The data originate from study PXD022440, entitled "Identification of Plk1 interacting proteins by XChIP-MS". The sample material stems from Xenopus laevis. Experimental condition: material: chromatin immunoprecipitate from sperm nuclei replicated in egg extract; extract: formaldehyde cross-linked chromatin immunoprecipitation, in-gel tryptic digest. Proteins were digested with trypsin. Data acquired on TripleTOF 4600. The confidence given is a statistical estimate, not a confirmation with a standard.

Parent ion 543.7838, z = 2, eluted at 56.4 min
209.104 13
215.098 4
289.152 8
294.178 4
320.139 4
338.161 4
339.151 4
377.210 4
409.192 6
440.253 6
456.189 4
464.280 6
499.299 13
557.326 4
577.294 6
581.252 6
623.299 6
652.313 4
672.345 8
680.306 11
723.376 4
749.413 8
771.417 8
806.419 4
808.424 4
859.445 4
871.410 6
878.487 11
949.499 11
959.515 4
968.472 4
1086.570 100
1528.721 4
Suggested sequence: HAEAVDGLFK
Reliability: 99%
PTMs: none; Elemental formula: C49H75N13O15; Mass error: +2.3 ppm; Matched intensity: 19%; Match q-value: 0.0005
Peak assignments:
209.104  b2
294.178  y2
320.139  b3-18
464.280  y4
680.306  b7
749.413  y7
949.499  y9